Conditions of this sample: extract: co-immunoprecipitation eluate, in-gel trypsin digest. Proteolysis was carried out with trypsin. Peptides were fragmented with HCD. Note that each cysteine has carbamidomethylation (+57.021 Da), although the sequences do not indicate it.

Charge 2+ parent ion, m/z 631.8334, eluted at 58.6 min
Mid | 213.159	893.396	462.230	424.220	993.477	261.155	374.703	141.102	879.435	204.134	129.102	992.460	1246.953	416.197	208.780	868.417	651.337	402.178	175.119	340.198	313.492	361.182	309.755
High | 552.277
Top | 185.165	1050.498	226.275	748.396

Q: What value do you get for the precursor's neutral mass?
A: 1261.652 Da, the result of (m/z minus 1.00728) times 2.

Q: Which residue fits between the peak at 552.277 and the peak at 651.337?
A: Gap 99.060: valine (V), residue mass 99.068.

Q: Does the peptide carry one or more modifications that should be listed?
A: No, nothing to report.

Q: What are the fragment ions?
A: y2 at 204.13 | y3 at 261.16 | y4 at 424.22 | y6 at 552.28 | y7 at 651.34 | y8 at 748.40 | y8 2+ at 374.70 | y9 at 879.44 | y11 at 993.48 | y12 at 1050.50 | b2 at 213.16 | y1-H2O at 129.10 | a2 at 185.17

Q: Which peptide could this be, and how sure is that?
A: VIGGGMPVGAYGGK
Confidence: very high

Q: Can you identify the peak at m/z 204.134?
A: mz=204.134; ion=y2; description=the last 2 residues (GK), charge 1+

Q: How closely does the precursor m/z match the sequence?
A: By calculation the m/z is 631.8317, which means an error of +2.7 ppm.